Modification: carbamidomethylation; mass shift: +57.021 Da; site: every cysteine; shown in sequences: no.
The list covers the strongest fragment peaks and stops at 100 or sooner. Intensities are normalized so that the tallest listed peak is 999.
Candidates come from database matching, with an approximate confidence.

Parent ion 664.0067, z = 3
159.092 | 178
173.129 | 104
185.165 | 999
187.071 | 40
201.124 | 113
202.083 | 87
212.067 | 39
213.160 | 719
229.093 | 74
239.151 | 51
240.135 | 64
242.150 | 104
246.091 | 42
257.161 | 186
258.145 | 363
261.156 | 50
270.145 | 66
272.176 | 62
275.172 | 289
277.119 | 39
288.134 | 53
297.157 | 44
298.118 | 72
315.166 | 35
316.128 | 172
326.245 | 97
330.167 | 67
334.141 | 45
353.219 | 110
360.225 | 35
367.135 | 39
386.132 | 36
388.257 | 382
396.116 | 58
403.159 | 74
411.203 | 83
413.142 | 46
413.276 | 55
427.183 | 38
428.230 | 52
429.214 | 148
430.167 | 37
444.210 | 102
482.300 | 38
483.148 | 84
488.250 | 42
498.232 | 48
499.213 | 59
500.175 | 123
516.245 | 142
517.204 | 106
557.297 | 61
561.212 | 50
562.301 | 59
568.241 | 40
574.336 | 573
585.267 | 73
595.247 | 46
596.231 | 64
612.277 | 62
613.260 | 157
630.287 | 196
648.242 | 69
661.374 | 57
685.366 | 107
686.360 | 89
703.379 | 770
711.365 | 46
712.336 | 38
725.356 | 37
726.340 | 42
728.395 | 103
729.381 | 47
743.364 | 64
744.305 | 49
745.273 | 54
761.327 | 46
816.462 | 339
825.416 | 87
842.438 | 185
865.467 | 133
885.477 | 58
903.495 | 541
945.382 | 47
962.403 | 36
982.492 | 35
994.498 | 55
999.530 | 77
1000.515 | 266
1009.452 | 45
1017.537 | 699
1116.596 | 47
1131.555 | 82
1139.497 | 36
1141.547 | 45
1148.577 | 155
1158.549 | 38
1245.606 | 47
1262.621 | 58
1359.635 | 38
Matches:
  IVISSNNNMNSIEWLQK [0.99]
Chemical formula: C86H140N24O28S
Theoretical neutral mass: 1988.9990 Da
Share of listed intensity explained: 74%
Cleavages seen: 12 of 16
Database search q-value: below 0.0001
Residues the ladder does not order: I1-V2, S5-N7, Q16-K17
Ion assignments: y2 (275.17) | y3 (388.26) | y4 (574.34) | y5 (703.38) | y6 (816.46) | y7 (903.50) | y8 (1017.54) | y9 (1148.58) | y10 (1262.62) | b2 (213.16) | b3 (326.25) | b4 (413.28) | b7 (728.40) | b8 (842.44) | y2-H2O (257.16) | y2-NH3 (258.15) | y5-H2O (685.37) | y7-H2O (885.48) | y8-H2O (999.53) | y8-NH3 (1000.52) | y9-NH3 (1131.56) | y10-NH3 (1245.61) | y11-NH3 (1359.64) | b5-H2O (482.30) | b7-NH3 (711.37) | b8-NH3 (825.42) | a2 (185.17) | int. IS-CO (173.13) | int. IS (201.12) | int. SN (202.08) | int. NN (229.09) | int. LQ (242.15) | int. NM (246.09) | int. EW-CO (288.13) | int. NSI-H2O (297.16) | int. EW-H2O (298.12) | int. NSI (315.17) | int. EW (316.13) | int. SIE (330.17) | int. SSNN (403.16) | int. IEW-H2O (411.20) | int. WLQ (428.23) | int. IEW (429.21) | int. SNNN (430.17) | int. NSIE (444.21) | int. SIEW (516.25) | Imm-W (159.09)
Probable co-eluting peptide: GEFEGFVAMVNK [z=2] - b2 (187.07) | y2 (261.16) | b3 (334.14) | y3 (360.23) | y5 (562.30) | y6 (661.37) | y8 (865.47) | y9 (994.50)

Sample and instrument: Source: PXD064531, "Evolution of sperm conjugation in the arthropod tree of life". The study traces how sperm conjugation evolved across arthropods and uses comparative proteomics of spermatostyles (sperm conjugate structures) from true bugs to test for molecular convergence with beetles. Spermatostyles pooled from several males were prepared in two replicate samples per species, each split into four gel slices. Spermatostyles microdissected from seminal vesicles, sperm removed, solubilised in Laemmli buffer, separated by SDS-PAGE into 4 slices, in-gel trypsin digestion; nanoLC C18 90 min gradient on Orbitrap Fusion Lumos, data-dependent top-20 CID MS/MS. Recorded for this sample: organism: Cuerna striata; material: spermatostyles (pooled from several males); extract: SDS-PAGE gel slice, in-gel tryptic digest; fraction: gel slice 3. Digest: trypsin. MS used: Orbitrap Fusion Lumos.